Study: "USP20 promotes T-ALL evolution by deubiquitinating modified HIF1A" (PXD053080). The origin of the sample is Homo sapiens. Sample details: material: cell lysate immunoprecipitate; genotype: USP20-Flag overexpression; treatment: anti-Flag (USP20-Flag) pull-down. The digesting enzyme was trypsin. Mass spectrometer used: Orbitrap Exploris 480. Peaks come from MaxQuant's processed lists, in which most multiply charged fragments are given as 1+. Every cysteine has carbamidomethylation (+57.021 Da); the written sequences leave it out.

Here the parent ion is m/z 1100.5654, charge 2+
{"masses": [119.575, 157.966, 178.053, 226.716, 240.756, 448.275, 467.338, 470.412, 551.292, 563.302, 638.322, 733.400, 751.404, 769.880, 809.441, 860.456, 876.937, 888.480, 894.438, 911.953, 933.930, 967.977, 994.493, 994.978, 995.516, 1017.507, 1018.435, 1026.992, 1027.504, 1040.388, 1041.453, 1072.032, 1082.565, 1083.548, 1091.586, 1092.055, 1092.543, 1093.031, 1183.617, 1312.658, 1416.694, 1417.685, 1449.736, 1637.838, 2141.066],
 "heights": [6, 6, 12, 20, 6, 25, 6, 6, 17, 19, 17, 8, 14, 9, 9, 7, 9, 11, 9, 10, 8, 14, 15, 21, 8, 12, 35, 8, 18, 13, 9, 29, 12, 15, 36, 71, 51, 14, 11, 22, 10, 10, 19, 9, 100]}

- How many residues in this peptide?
  Peptide length = 20 residues.

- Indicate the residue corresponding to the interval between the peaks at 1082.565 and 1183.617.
  Gap: 101.052 | Match: threonine (T) | Residue mass: 101.048

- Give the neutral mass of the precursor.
  Evaluating 2 × (m/z − 1.00728) gives 2199.116 Da.

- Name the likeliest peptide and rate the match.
  LVSNHSLHETSSVFVDSLTK - 0.99

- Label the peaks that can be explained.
  y4 = 448.275, y5 = 563.302, y7 = 809.441, y10 = 1082.565, y11 = 1183.617, y12 = 1312.658, y13 = 1449.736, y18++ = 994.493, b5 = 551.292, b6 = 638.322, b7 = 751.404, b8 = 888.480, b9 = 1017.507, b14++ = 769.880, b15 = 1637.838, b16++ = 876.937, b19++ = 1027.504, b7-H2O = 733.400, b18-H2O++ = 967.977, precursor-NH3++ = 1092.055

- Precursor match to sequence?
  The theoretical m/z is 1100.5659, which gives an error of -0.4 ppm.

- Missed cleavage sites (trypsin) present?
  Count: 0.

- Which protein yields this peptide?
  Filamin-A (FLNA, P21333), residues 2521 to 2540.

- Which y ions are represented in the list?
  y4, y5, y7, y10, y11, y12, y13 and y18.